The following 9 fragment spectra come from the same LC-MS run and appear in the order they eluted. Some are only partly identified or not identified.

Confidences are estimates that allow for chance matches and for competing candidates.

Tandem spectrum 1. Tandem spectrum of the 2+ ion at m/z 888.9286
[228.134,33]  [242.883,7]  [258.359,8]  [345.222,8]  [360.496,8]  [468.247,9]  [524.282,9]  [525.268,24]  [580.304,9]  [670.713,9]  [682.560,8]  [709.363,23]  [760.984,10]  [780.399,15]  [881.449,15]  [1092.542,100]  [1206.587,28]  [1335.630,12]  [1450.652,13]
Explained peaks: none made
Candidate: none found

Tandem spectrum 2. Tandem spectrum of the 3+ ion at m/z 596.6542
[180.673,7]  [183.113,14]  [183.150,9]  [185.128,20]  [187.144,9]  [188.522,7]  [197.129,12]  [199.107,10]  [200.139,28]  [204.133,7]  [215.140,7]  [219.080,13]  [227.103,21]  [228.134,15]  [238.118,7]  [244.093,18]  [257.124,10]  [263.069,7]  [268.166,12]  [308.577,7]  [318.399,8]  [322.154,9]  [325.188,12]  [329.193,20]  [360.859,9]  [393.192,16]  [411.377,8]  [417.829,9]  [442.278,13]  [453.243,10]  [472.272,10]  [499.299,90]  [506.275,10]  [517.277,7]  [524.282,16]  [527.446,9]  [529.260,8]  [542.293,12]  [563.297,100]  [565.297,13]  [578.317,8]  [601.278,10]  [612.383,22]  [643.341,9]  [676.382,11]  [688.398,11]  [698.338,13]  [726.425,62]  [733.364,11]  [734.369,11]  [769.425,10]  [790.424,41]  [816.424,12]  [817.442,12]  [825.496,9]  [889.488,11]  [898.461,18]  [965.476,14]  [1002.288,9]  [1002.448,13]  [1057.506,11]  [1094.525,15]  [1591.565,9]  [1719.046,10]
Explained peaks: 322.154: y2 +M[Oxidation]R | 393.192: y3 +A | 506.275: y4 +I | 563.297: y5 +G | 676.382: y6 +I | 790.424: y7 +N | 889.488: y8 +V | 185.128: b2 +LA | 542.293: b6 | 769.425: b8 +IN | 898.461: b9 +E | 329.193: y3-CH4SO | 442.278: y4-CH4SO | 499.299: y5-CH4SO | 612.383: y6-CH4SO | 726.425: y7-CH4SO | 825.496: y8-CH4SO | 524.282: b6-H2O | 257.124: internal-AGQ
Candidate: LAGQATINEVNIGIAM[Oxidation]R with an M+1 precursor
Estimated probability: 0.99
Explained intensity: 50%; Residues the ladder does not order: L1-A2, G3-T6, I7-N8, M16-R17

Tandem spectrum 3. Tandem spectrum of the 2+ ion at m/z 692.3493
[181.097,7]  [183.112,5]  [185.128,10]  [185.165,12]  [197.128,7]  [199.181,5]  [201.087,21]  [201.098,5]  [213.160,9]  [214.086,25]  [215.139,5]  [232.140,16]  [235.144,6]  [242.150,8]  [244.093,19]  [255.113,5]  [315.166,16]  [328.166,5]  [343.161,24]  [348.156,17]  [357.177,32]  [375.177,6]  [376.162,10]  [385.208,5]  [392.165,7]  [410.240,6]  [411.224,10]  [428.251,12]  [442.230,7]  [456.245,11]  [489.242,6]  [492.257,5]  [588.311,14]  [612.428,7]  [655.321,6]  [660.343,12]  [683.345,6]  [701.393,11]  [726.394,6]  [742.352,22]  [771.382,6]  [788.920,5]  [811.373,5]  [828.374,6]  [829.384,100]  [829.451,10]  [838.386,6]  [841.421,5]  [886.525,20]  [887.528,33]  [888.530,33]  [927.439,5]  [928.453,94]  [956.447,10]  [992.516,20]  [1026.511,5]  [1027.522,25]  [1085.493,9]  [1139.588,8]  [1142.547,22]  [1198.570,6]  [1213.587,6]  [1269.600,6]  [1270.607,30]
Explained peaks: 492.257: y3 +VW[Dioxidation]R | 655.321: y4 +Y | 742.352: y5 +S | 829.384: y6 +S | 928.453: y7 +V | 1027.522: y8 +V | 1142.547: y9 +D | 1213.587: y10 +A | 1270.607: y11 +G | 242.150: b3 +IGA | 357.177: b4 +D | 456.245: b5 +V | 375.177: y2-H2O | 376.162: y2-NH3 | 811.373: y6-H2O | 428.251: a5 | 683.345: precursor-H2O 2+ | 244.093: internal-GAD | 343.161: internal-GADV | 385.208: internal-ADVV
Candidate: IGADVVSSYVW[Dioxidation]R
Estimated probability: 0.85
Also possible: none of these 0.15
Explained intensity: 50%; Residues the ladder does not order: V10-R12

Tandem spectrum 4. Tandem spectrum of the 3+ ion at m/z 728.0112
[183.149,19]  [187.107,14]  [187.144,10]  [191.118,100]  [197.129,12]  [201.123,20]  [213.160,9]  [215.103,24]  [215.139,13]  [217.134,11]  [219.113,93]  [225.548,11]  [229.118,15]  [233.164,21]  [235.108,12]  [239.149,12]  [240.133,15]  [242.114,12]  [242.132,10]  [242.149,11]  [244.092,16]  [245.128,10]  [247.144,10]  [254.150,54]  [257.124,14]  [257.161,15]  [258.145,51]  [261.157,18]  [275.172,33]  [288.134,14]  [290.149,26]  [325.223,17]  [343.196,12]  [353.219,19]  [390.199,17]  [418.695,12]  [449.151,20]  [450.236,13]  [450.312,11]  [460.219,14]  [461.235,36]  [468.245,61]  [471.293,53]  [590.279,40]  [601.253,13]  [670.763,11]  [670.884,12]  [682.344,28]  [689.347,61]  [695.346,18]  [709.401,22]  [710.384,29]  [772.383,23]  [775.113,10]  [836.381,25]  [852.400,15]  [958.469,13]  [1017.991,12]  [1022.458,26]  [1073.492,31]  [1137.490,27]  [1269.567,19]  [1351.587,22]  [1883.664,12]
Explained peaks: 275.172: y2 +QK | 390.199: y3 +D | 461.235: y4 +A | 590.279: y5 +E | 689.347: y6 +V | 836.381: y7 +M[Oxidation] | 418.695: y7 2+ | 1022.458: y8 +W | 1137.490: y9 +D | 1351.587: y11 +DV | 852.400: y15 2+ | 219.113: b2 +AF | 290.149: b3 +A | 257.161: y2-H2O | 258.145: y2-NH3 | 772.383: y7-CH4SO | 958.469: y8-CH4SO | 1073.492: y9-CH4SO | 460.219: b5-H2O | 191.118: a2 | 187.107: internal-VD-CO | 201.123: internal-VE-CO | 215.103: internal-VD | 229.118: internal-VE | 244.092: internal-DQ | 254.150: internal-PGV | 353.219: internal-PGVV | 449.151: internal-DWM[Oxidation] | 468.245: internal-PGVVD
Candidate: AFASTPGVVDVDWM[Oxidation]VEADQK with an M+1 precursor
Estimated probability: 0.99
Explained intensity: 63%; Residues the ladder does not order: A1-F2, S4-T5, P6-V9, D10-V11, Q19-K20

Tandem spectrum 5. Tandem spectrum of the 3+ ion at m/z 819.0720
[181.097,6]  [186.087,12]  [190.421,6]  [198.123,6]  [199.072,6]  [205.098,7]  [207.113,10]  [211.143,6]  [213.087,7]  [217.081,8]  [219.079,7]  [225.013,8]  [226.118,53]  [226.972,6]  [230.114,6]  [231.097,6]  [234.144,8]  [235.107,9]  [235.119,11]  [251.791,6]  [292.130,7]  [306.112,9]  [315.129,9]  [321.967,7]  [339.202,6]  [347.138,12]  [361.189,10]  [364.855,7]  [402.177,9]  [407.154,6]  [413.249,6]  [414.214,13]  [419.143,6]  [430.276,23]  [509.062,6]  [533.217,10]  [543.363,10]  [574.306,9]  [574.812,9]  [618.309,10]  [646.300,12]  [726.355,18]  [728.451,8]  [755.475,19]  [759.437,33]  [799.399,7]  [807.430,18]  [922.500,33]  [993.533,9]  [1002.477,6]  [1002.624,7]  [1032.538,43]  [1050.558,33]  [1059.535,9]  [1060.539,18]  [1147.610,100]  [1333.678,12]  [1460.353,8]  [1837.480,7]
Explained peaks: 430.276: y4 | 543.363: y5 +I | 759.437: y7 +SE | 922.500: y8 +Y | 993.533: y9 +A | 1050.558: y10 +G | 1147.610: y11 +P | 574.306: y11 2+ | 1333.678: y13 +GE | 347.138: b3 +MTN | 533.217: b4 +W | 646.300: b5 +L | 413.249: y4-NH3 | 1032.538: y10-H2O | 205.098: a2 | 618.309: a5 | 199.072: internal-SE-H2O | 207.113: internal-AY-CO | 217.081: internal-SE | 226.118: internal-PGA | 235.107: internal-AY | 292.130: internal-GAY | 402.177: internal-TNW | 414.214: internal-NWL | 574.812: y11 2+ isotope
Candidate: MTNWLIAYQ[Deamidated]GEPGAYSEIAALR
Estimated probability: 0.45
Also possible: MTNWLIAYQGEPGAYSEIAALR with an M+1 precursor 0.40

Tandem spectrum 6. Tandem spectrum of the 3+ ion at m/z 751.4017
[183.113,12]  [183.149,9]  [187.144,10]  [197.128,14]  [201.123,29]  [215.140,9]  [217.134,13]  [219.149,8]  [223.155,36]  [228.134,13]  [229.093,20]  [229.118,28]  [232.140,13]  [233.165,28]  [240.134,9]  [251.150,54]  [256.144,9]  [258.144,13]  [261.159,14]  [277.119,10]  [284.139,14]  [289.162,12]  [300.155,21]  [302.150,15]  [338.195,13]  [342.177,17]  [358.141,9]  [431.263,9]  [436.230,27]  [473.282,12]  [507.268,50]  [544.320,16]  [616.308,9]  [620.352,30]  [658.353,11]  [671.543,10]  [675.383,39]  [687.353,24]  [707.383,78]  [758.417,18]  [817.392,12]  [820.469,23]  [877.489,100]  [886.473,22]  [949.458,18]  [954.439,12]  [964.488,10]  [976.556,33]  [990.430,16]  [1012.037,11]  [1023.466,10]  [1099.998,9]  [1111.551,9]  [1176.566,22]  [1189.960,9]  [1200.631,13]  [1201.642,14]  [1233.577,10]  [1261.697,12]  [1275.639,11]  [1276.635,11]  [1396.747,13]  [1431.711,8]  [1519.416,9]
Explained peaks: 232.140: y2 +GR | 289.162: y3 +G | 436.230: y4 +F | 507.268: y5 +A | 620.352: y6 +L | 707.383: y7 +S | 820.469: y8 +L | 877.489: y9 +G | 976.556: y10 +V | 1261.697: y13 +ADV | 1012.037: y20 2+ | 229.118: b2 +LD | 300.155: b3 +A | 1176.566: b11 | 1275.639: b12 +V | 201.123: a2 | 240.134: internal-GLS-H2O | 258.144: internal-GLS | 302.150: internal-GPF | 658.353: internal-PFKADV | 1276.635: b12 isotope
Candidate: LDAFNGPFKADVVGLSLAFGGR with an M+1 precursor
Estimated probability: 0.99
Explained intensity: 47%; Residues the ladder does not order: L1-D2, F4-K9, A10-D11, G21-R22

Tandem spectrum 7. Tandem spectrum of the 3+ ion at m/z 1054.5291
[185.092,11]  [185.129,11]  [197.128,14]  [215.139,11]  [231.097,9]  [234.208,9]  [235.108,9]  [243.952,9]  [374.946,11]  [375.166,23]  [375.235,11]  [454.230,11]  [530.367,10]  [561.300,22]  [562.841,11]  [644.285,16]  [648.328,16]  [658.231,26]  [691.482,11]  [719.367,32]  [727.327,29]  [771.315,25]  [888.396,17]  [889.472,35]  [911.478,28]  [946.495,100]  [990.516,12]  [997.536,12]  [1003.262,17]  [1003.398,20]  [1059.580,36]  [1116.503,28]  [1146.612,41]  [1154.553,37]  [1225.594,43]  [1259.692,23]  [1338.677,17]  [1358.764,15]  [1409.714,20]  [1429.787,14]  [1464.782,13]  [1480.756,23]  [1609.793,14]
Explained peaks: 375.235: y3 +SLR | 561.300: y5 +GE | 648.328: y6 +S | 719.367: y7 +A | 889.472: y9 +GI | 946.495: y10 +G | 1059.580: y11 +L | 1146.612: y12 +S | 1259.692: y13 +I | 1358.764: y14 +V | 888.396: b8 | 1116.503: b10 +DI | 658.231: b6-H2O | 771.315: b7-H2O | 185.129: internal-IA | 231.097: internal-TE
Candidate: EPMGNM[Oxidation]IVDIGGGTTEIAVISLGGIASGESLR with an M+1 precursor
Estimated probability: 0.55
Also possible: EPM[Oxidation]GNMIVDIGGGTTEIAVISLGGIASGESLR with an M+1 precursor 0.35

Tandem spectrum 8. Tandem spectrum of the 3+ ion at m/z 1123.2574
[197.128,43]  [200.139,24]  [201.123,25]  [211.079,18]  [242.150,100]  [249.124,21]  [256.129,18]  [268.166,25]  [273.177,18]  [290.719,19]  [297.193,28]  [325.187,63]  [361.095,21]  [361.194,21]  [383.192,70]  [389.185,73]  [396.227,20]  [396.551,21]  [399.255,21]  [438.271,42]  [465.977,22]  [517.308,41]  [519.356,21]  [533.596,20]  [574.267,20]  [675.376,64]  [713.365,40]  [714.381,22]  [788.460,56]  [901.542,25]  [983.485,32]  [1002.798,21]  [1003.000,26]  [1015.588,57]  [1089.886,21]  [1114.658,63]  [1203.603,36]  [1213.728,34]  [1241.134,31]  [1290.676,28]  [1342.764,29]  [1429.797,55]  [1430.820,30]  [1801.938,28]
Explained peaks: 517.308: y5 | 675.376: y7 +SA | 788.460: y8 +I | 901.542: y9 +I | 1015.588: y10 +N | 1114.658: y11 +V | 1213.728: y12 +V | 1342.764: y13 +E | 1429.797: y14 +S | 1801.938: y17 +ADW | 242.150: b3 +AGI | 389.185: b4 +M[Oxidation] | 713.365: b8 | 325.187: b4-CH4SO | 197.128: internal-PV | 201.123: internal-IS | 268.166: internal-PVA | 383.192: internal-PVAD | 438.271: internal-PGGLI
Candidate: AGIM[Oxidation]PGGLITAIN[Deamidated]GSPVADWSEVVNIISANAGKK
Estimated probability: 0.85
Also possible: none of these 0.15
Explained intensity: 62%; Residues the ladder does not order: A1-I3, P5-L8, I9-V17, A18-W20, S28-A29, N30-K34

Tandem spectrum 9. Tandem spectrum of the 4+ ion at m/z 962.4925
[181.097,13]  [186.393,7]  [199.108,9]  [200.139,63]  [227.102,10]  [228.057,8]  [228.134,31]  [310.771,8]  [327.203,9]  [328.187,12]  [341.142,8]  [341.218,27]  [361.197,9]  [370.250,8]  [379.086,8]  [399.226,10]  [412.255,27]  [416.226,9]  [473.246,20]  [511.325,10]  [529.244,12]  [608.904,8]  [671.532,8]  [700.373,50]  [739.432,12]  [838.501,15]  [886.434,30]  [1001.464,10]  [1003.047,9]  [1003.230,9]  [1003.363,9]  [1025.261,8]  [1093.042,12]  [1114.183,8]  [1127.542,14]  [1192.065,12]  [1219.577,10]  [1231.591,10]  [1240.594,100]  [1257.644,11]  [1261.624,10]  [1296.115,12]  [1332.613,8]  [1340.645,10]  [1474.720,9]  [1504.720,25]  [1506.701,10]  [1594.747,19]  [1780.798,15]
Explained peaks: 416.226: y4 | 473.246: y5 +G | 700.373: y8 +GGI | 886.434: y10 +AD | 1001.464: y11 +D | 1261.624: y13 +LF | 1127.542: y21 2+ | 1192.065: y22 2+ +E | 1240.594: y23 2+ +P | 1504.720: y28 2+ | 228.134: b2 +NI | 341.218: b3 +L | 412.255: b4 +A | 511.325: b5 +V | 739.432: b7 +LD | 838.501: b8 +V | 1231.591: y23-H2O 2+ | 1296.115: y24-NH3 2+ | 200.139: a2 | 181.097: internal-PT-H2O | 199.108: internal-PT | 227.102: internal-PE | 328.187: internal-VLD | 399.226: internal-AVLD | 529.244: internal-PTMAQ
Candidate: NILAVLDVPTMAQPEAFIQFRDDLFDADGGIGPGSR with an M+1 precursor
Estimated probability: 0.90
Explained intensity: 71%; Residues the ladder does not order: N1-I2, L6-D7, P9-Q13, A16-D23, L24-F25, A27-D28, G29-I31, P33-R36

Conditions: Organism(s): Chlorobaculum tepidum TLS. Cleaved with trypsin. Frag. method: HCD.